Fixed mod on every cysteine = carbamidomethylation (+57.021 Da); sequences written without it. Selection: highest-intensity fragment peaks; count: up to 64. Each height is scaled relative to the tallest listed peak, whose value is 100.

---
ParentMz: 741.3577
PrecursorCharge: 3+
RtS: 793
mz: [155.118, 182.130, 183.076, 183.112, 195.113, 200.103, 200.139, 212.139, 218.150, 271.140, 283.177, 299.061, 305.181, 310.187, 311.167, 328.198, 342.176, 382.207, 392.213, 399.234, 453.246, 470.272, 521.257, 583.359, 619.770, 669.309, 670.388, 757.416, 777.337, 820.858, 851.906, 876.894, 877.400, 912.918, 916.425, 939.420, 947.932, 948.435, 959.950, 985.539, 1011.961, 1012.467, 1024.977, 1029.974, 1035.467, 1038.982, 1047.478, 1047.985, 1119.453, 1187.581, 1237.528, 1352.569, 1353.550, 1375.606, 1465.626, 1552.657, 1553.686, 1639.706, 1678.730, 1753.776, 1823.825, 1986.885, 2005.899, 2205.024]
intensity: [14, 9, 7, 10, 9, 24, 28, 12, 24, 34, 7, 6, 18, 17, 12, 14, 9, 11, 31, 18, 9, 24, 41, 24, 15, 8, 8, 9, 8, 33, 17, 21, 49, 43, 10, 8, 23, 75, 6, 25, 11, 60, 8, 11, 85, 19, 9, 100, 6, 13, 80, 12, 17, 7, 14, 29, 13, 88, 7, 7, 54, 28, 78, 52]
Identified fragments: y2 = 218.150 | y3 = 305.181 | y4 = 392.213 | y5 = 521.257 | y9 = 1035.467 | y11 = 1237.528 | y12 = 1352.569 | y13 = 1465.626 | y14 = 1552.657 | y15 = 1639.706 | y16²⁺ = 876.894 | y17 = 1823.825 | y18²⁺ = 947.932 | y19²⁺ = 1011.961 | y20²⁺ = 1047.478 | b2 = 200.139 | b3 = 328.198 | b4 = 399.234 | b5 = 470.272 | b6 = 583.359 | b7 = 670.388 | b8 = 757.416 | b10 = 985.539 | b12 = 1187.581 | y18-NH3²⁺ = 939.420 | y19-NH3 = 2005.899 | b2-H2O = 182.130 | b2-NH3 = 183.112 | b3-H2O = 310.187 | b3-NH3 = 311.167 | b4-NH3 = 382.207 | b5-NH3 = 453.246 | b6-H2O²⁺ = 283.177 | b19-H2O = 1986.885 | b20-NH3²⁺ = 1029.974 | internal AQ = 200.103 | internal AQA = 271.140 | internal AQAA = 342.176
Top hit: KAQAALSSLDSN[Deamidated]NREDESSAK
Conf.: 99%
Modified residues: deamidation on N12; Molecular formula: C88H148N28O39; Calculated monoisotopic mass: 2221.0458 Da; Error: +2.4 ppm; Intensity explained: 61%; Backbone bonds with an ion: 15 of 20; Protein: Nascent polypeptide-associated complex subunit alpha-like UBA domain-containing protein (SMACR_04835, A0A8S8ZVA1); Protein positions: 34-54; Species: Sordaria macrospora; Stretches of unproven order: S11-N12, N13-D16, A20-K21

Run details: Sample species: Sordaria macrospora. The digesting enzyme was trypsin.